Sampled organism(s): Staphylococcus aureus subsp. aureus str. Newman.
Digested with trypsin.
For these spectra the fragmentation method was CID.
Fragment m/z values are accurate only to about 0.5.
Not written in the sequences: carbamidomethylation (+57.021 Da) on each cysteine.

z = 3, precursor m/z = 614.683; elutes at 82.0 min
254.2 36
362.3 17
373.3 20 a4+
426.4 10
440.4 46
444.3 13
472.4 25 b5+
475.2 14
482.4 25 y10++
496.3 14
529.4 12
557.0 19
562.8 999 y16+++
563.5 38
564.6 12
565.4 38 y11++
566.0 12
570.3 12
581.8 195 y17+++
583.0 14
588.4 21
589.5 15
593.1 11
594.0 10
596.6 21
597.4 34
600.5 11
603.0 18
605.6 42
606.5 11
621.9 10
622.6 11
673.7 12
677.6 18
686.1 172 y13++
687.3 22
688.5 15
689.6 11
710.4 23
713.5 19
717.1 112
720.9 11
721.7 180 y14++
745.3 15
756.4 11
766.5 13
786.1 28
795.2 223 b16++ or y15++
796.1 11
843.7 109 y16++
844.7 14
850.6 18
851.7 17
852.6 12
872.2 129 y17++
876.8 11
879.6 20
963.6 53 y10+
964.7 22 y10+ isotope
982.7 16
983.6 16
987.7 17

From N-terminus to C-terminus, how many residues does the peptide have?
18 residues long.

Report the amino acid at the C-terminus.
Lysine (K)

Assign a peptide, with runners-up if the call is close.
{"VGPFAQLR[+10.0083]PGAQLGADVK[+8.0142]": 0.99}

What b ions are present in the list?
b5.

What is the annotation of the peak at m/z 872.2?
Peak at m/z 872.2, assigned y17++: the last 17 residues (GPFAQLRPGAQLGADVK), charge 2+.

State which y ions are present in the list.
y10, y11, y13, y14, y16 and y17.